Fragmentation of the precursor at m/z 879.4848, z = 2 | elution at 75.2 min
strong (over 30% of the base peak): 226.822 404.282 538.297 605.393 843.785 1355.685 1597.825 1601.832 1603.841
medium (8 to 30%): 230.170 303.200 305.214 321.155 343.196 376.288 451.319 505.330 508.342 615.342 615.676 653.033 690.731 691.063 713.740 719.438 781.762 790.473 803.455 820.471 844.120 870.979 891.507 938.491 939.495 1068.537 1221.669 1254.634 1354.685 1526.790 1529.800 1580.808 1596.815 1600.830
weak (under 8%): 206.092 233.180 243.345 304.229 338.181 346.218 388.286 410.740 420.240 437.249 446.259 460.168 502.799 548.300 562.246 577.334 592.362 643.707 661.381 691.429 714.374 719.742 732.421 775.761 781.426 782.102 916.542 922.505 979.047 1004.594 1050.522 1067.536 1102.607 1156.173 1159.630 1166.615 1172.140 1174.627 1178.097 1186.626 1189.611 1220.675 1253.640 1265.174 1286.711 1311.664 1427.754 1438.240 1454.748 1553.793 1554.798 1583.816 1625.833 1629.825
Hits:
* [TMTpro]-VTSVEAITDTVYR, 99%
Mods: a TMTpro tag on the N-terminus; Molecular formula: C71[13C]7H129N17[15N]2O26; Calculated mass: 1756.9532 Da; Mass error: +1.1 ppm; Bond coverage: 10 of 12; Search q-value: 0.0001; Measured neutral mass: 1756.955 Da
Identified fragments:
ion	m/z
y2	338.181
y3	437.249
y4	538.297
y8	938.491
y9	1067.536
y10	1166.615
y11	1253.640
y12	1354.685
b1	404.282
b2	505.330
b3	592.362
b4	691.429
b5	820.471
b6	891.507
b7	1004.594
b9	1220.675
y2-NH3	321.155
a1	376.288
prec-NH3++	870.979
intact tag	305.214

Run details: The enzyme used for digestion was trypsin. The mass spectrometer used for acquisition was Orbitrap Fusion Lumos.